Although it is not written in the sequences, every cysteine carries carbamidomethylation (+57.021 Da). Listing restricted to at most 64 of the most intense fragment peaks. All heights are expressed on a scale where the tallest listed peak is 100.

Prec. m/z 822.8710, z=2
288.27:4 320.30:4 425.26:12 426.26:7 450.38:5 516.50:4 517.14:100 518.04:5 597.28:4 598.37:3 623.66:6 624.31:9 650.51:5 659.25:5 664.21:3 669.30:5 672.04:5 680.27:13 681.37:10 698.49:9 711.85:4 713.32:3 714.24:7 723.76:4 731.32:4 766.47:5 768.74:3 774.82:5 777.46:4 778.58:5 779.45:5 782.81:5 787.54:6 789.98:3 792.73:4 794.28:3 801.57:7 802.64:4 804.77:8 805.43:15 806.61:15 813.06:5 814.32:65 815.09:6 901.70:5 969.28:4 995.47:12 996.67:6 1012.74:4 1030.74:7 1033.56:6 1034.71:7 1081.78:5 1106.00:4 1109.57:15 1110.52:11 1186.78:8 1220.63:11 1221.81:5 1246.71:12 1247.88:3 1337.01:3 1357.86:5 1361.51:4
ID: VWLHNCHTGDSYR [99%]
Elemental formula: C71H101N23O21S; Precursor error: +0.7 ppm; Backbone bonds with an ion: 6 of 12; Taxon: Mus musculus; Precursor neutral mass: 1643.727 Da; Order not fixed by the main ion series: V1-L3, C6-H7, G9-D10, S11-R13
Interpreted peaks: {"y2-H2O": 320.30, "y3": 425.26, "y5": 597.28, "b5": 650.51, "y11²⁺ or y6-H2O": 680.27, "y6": 698.49, "p-H2O²⁺": 814.32, "y8": 995.47, "y9": 1109.57, "y9 isotope": 1110.52, "b10": 1220.63, "b10 isotope": 1221.81, "y10": 1246.71, "y10 isotope": 1247.88}

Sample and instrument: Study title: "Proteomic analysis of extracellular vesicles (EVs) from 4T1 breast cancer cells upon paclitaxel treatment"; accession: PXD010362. Derived from Mus musculus. Experimental condition: strain: 4T1; material: extracellular vesicles; treatment: vehicle (cremophor); time: 72 h; medium: EV-depleted medium with 5% FBS. Spectra were acquired on LTQ Orbitrap Elite. Low-resolution MS/MS; allow 0.5 m/z on fragment masses.